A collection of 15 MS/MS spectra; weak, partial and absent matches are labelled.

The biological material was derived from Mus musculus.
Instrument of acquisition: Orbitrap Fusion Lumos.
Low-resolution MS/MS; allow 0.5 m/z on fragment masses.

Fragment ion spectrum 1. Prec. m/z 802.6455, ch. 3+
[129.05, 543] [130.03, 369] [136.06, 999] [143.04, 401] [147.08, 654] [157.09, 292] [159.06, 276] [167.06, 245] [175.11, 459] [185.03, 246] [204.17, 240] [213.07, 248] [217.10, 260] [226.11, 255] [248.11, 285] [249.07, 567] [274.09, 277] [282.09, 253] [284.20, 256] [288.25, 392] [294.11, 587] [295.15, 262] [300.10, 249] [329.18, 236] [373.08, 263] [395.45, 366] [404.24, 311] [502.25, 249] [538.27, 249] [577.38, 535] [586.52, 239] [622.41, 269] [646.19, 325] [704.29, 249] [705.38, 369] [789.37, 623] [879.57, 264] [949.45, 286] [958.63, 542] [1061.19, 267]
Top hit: none found

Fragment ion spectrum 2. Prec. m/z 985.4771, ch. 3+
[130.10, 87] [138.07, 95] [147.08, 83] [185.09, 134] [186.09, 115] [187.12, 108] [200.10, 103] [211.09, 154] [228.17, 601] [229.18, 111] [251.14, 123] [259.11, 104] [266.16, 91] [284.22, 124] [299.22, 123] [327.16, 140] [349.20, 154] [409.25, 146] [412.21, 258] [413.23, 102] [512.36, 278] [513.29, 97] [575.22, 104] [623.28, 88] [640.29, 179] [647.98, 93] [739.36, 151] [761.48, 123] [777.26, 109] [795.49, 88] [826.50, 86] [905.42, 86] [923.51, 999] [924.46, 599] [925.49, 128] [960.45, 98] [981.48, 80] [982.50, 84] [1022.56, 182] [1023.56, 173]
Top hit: unidentified

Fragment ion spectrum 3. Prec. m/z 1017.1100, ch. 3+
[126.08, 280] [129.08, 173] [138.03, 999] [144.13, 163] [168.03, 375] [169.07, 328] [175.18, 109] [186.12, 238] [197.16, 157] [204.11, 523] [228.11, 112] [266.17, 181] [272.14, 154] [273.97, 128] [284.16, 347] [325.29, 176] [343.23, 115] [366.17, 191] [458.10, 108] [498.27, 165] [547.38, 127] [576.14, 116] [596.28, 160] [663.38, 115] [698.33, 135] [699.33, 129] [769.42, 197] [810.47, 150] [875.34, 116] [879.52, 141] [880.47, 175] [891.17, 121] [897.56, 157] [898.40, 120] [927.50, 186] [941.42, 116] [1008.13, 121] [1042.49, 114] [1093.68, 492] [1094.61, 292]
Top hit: no reliable match

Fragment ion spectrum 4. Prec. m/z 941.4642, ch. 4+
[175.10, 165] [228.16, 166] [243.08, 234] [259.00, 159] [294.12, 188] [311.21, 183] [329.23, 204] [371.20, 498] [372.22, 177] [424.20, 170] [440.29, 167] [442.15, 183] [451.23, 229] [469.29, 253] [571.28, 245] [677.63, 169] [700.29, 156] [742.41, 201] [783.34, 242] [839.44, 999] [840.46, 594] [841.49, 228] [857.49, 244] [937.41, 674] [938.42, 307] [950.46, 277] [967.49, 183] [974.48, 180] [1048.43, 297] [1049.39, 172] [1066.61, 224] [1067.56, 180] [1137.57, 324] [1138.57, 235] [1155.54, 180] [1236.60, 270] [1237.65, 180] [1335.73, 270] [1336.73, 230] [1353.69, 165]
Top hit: no peptide assigned

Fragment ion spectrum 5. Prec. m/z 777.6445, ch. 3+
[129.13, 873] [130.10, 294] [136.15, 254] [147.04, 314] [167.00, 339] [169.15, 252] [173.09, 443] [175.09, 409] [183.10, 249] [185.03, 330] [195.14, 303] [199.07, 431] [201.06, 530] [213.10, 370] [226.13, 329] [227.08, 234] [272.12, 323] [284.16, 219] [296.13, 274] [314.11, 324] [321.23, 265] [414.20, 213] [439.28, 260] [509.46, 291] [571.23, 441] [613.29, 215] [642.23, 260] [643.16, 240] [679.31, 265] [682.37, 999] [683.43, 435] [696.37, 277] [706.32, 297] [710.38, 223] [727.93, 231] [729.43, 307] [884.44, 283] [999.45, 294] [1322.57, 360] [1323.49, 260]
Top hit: unknown

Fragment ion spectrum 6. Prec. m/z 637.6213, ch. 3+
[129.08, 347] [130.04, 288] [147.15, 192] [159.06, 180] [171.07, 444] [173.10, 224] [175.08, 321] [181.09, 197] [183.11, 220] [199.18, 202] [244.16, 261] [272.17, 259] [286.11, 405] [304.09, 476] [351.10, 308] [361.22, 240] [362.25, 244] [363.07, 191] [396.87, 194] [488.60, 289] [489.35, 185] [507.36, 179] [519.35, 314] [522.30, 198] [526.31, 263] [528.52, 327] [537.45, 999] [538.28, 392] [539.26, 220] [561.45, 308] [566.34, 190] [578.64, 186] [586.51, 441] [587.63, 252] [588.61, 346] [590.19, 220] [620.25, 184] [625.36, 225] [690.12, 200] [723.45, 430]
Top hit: STDMGFTPPSS[Phospho]PPTRPR
Reliability: highly likely, 90%
Not ruled out: STDMGFTPPS[Phospho]SPPTRPR (less likely, 10%)
Error: +1.4 ppm
Source protein: Kinesin-like protein KIF21B (Kif21b, Q9QXL1)
Residues: 1233-1249
Taxon: Mus musculus
Labelled peaks (first sequence): 537.45 = y10-H3PO4++ or y9++; 304.09 = b3+; 171.07 = b2-H2O+; 586.51 = y10++; 723.45 = y6+; 286.11 = b3-H2O+; 175.08 = y1+; 272.17 = y2+; 362.25 = y6++; 690.12 = y13-H3PO4++; 489.35 = y8++

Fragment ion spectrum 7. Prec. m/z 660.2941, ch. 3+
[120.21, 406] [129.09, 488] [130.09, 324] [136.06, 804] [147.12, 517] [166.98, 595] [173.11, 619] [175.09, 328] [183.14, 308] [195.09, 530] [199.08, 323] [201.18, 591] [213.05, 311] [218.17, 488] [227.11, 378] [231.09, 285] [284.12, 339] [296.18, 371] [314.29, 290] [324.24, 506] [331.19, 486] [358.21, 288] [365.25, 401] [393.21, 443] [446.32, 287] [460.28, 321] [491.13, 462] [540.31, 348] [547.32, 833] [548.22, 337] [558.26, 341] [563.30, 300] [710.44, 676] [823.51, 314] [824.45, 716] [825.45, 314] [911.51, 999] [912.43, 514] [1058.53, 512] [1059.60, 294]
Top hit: LSTEPS[Phospho]PEFSNYSEIAK
Reliability: more likely than not, 80%
Not ruled out: LS[Phospho]TEPSPEFSNYSEIAK (less likely, 10%); LST[Phospho]EPSPEFSNYSEIAK (less likely, 5%)
Source protein: Reticulon-4 (Rtn4, Q99P72)
Residues: 685-701
Taxon: Mus musculus
Labelled peaks (first sequence): 911.51 = y8+; 547.32 = y5+; 136.06 = immonium Y; 824.45 = y7+; 710.44 = y6+; 173.11 = a2+; 201.18 = b2+; 147.12 = y1+; 912.43 = y8+ isotope; 1058.53 = y9+; 218.17 = y2+; 129.09 = y1-H2O+; 331.19 = y3+; 120.21 = immonium F; 548.22 = y5+ isotope; 460.28 = y4+; 825.45 = y7+ isotope; 183.14 = b2-H2O+; 1059.60 = y9+ isotope; 314.29 = y3-NH3+; 231.09 = y4++

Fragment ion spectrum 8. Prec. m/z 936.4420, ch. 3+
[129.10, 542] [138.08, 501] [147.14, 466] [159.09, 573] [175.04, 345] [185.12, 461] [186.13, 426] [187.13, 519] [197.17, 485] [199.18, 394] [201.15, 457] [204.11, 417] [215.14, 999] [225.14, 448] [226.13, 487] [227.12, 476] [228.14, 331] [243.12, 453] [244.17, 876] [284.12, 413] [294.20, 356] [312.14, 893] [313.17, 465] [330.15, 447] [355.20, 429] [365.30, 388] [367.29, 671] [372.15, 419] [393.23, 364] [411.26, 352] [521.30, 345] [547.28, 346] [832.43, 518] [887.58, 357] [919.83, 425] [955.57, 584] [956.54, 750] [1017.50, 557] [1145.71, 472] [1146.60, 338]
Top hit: no peptide assigned

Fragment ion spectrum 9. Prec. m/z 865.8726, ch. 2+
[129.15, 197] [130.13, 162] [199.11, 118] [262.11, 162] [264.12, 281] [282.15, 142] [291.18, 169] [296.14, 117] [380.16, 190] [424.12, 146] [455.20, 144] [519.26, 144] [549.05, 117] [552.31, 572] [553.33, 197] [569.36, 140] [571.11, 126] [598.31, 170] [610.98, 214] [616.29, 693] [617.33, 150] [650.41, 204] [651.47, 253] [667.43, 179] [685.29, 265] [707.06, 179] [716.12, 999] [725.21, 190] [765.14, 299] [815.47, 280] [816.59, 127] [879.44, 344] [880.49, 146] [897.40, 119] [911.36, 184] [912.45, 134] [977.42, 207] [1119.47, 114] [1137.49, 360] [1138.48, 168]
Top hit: unknown

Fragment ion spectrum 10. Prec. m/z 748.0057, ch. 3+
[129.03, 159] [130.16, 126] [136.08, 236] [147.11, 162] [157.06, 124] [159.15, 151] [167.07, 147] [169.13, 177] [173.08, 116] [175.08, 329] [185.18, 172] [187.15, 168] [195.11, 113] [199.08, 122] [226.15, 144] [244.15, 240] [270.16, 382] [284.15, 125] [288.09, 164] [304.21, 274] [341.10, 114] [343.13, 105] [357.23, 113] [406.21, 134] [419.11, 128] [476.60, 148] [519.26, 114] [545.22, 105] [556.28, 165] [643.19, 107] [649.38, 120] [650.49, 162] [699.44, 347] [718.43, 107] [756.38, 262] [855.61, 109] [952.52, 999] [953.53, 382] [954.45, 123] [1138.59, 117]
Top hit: SS[Phospho]IVSNSSFDSVPVSLHDER
Reliability: less likely, 25%
Not ruled out: SSIVSNS[Phospho]SFDSVPVSLHDER (less likely, 20%); SSIVSNSS[Phospho]FDSVPVSLHDER (less likely, 20%); SSIVS[Phospho]NSSFDSVPVSLHDER (less likely, 15%)
Source protein: Rap guanine nucleotide exchange factor 2 (Rapgef2, Q8CHG7)
Residues: 1151-1170
Taxon: Mus musculus
Labelled peaks (first sequence): 952.52 = y8+; 270.16 = b3-H3PO4+; 953.53 = y8+ isotope; 175.08 = y1+; 304.21 = y2+; 756.38 = y6+; 556.28 = y4+; 419.11 = y3+; 157.06 = b2-H3PO4+; 1138.59 = y10+

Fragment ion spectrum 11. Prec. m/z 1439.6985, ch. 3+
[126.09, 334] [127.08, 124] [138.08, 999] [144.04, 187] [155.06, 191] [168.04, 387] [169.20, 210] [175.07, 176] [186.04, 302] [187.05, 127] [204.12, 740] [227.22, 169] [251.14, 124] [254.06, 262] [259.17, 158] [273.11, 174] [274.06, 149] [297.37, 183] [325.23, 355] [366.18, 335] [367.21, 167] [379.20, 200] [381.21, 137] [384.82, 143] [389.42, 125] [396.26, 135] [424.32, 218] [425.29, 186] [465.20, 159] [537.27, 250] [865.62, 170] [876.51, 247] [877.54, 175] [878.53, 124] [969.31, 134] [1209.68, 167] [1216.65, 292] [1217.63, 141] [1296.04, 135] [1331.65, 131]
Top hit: none found

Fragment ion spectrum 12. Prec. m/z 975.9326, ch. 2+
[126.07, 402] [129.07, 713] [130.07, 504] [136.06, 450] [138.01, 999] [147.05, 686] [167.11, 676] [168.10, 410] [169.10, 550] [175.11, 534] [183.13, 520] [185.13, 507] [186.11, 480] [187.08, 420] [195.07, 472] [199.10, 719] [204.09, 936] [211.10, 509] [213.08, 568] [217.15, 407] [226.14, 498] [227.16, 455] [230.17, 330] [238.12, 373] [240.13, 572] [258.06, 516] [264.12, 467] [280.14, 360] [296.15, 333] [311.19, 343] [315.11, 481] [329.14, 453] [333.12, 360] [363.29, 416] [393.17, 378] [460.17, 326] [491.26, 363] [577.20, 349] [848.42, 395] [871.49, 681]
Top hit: no reliable match

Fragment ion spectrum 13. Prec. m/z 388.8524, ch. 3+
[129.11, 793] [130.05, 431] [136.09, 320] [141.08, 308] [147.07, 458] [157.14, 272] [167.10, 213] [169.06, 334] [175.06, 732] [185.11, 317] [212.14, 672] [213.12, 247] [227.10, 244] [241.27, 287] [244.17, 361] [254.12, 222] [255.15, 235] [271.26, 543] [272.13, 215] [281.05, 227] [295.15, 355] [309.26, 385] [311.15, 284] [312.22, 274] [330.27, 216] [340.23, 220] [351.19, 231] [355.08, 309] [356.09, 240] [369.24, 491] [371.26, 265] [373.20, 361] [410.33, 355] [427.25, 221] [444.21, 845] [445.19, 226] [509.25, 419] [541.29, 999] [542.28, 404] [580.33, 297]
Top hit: no reliable match

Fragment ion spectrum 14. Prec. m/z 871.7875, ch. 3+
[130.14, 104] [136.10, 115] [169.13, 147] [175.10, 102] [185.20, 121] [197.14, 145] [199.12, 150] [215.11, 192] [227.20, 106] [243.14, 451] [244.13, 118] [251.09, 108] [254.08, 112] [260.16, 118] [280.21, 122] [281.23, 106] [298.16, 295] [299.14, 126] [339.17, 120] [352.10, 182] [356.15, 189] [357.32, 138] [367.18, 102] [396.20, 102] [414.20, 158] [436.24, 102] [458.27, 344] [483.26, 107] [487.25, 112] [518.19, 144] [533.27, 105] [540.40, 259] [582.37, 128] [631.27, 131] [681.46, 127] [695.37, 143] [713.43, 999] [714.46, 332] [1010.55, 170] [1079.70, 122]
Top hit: unknown

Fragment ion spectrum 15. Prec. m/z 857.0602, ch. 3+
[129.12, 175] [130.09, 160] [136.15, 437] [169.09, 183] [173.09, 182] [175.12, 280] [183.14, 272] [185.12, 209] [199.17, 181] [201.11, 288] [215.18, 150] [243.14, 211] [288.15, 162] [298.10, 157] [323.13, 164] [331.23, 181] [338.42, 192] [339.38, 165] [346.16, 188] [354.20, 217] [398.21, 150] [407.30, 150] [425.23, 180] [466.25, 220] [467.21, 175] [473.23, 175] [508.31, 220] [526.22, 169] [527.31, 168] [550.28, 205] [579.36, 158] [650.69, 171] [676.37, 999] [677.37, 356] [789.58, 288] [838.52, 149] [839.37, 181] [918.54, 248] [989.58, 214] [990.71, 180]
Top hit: unassigned